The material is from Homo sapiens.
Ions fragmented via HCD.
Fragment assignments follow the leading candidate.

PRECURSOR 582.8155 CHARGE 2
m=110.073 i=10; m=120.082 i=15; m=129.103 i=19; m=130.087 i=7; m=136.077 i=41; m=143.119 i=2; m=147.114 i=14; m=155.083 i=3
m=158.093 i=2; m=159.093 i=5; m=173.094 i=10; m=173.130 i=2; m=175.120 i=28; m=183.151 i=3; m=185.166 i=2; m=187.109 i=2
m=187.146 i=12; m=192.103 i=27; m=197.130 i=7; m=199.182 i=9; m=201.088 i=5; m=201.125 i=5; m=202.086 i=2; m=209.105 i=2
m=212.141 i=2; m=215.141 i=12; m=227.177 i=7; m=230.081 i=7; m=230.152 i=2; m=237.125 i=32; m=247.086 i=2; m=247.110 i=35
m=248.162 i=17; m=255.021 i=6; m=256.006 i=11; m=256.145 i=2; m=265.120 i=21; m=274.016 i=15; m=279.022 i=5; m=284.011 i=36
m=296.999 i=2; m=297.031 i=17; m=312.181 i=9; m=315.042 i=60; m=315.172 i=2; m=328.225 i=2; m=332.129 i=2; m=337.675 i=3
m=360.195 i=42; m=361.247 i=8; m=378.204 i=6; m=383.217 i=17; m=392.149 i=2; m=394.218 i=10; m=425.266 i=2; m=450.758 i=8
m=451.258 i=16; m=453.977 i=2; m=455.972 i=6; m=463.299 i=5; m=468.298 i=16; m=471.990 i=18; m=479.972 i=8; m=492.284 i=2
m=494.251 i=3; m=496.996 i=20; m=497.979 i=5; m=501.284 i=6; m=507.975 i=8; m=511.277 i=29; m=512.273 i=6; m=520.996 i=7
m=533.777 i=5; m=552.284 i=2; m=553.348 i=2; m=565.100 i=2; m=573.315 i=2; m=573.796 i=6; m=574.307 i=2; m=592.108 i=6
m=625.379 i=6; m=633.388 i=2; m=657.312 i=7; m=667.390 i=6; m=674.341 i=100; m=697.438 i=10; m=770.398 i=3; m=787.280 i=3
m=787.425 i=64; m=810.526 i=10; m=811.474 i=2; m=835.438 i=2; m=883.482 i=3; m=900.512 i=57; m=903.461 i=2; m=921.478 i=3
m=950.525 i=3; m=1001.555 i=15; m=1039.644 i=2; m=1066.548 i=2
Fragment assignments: 175.120: y1, 312.181: y2, 383.217: y3, 511.277: y4, 256.145: y4²⁺, 674.341: y5, 337.675: y5²⁺, 787.425: y6, 394.218: y6²⁺, 900.512: y7, 450.758: y7²⁺, 1001.555: y8, 501.284: y8²⁺, 265.120: b2, 378.204: b3, 158.093: y1-NH3, 494.251: y4-NH3, 657.312: y5-NH3, 770.398: y6-NH3, 883.482: y7-NH3, 247.110: b2-H2O, 360.195: b3-H2O, 835.438: b7-H2O, 237.125: a2, 574.307: prec-NH3²⁺, 187.146: internal TL-CO, 197.130: internal TL-H2O, 199.182: internal LL-CO, 209.105: internal AH, 215.141: internal TL, 227.177: internal LL, 328.225: internal TLL, 110.073: imm. H, 136.077: imm. Y
Proposed sequence: YTLLYQAHR (prob. 99%)
Modified residues: none
Monoisotopic mass: 1163.6087 Da
Species: Homo sapiens
Measured neutral mass: 1163.616 Da